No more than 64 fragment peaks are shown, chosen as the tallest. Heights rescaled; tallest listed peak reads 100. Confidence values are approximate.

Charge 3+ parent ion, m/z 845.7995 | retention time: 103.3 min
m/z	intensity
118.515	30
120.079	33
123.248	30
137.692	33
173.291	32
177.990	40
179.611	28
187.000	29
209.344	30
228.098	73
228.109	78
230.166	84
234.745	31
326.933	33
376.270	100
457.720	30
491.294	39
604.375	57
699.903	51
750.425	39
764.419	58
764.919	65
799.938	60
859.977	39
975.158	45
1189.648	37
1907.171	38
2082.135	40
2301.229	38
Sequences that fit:
  (tmt)-ELLGRTGTLVEEAFWIDK(tmt) | 90%
PTMs: a TMT 6/10/11-plex tag on the N-terminus and a TMT 6/10/11-plex tag on K18 | Elemental formula: C111[13C]8H189N25[15N]2O33 | Calculated mass: 2534.4150 Da | Explained intensity: 41% | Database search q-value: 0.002 | Organism: Mus musculus | Measured neutral mass: 2534.377 Da | Residues whose order the peaks leave open: E1-E11, F14-W15
Labelled peaks: [(120.079, "F immonium"), (230.166, "intact tag"), (376.270, "y1"), (491.294, "y2"), (604.375, "y3"), (699.903, "b11 2+"), (764.419, "b12 2+"), (764.919, "b12 2+ iso1"), (799.938, "b13 2+")]

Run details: Sampled organism(s): Mus musculus. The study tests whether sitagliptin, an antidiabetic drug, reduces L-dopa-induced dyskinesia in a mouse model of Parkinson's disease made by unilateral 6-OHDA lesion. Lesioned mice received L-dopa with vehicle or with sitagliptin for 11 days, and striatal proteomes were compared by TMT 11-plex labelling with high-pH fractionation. Conditions of this sample: run type: fraction series; material: striatum; mixed conditions: vehicle + L-dopa and sitagliptin + L-dopa; fraction: fraction 11. Cleavage enzyme: trypsin. These are HCD spectra acquired on Orbitrap Exploris 240.